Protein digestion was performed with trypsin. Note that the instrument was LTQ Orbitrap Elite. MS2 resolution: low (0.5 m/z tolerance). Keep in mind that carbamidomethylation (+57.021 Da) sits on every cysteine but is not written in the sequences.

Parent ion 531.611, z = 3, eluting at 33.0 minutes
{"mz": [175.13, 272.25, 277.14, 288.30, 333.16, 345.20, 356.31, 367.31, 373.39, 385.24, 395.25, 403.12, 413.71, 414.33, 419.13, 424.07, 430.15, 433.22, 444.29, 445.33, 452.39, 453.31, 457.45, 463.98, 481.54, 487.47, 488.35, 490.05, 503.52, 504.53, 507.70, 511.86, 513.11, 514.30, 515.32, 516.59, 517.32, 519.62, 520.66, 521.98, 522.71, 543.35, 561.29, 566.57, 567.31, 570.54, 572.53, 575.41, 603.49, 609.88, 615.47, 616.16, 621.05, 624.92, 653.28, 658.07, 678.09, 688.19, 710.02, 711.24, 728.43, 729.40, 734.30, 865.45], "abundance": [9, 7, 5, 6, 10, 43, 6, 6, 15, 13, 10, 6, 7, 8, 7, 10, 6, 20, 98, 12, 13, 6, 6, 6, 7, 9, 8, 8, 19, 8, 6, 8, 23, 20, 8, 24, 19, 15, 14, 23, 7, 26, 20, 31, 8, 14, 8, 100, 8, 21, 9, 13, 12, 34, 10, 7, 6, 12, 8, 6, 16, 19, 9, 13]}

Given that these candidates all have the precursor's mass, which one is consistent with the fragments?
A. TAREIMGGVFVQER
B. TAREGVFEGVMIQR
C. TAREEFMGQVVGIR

C, which is TAREEFMGQVVGIR.

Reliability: very high, 99%
Peaks accounted for: 175.13 y1, 288.30 y2, 345.20 y3, 444.29 y4, 543.35 y5, 272.25 y5^2+, 728.43 y7, 734.30 b6, 865.45 b7, 433.22 b7^2+, 575.41 b10^2+, 624.92 b11^2+, 653.28 b12^2+, 710.02 b13^2+, 445.33 y4 isotope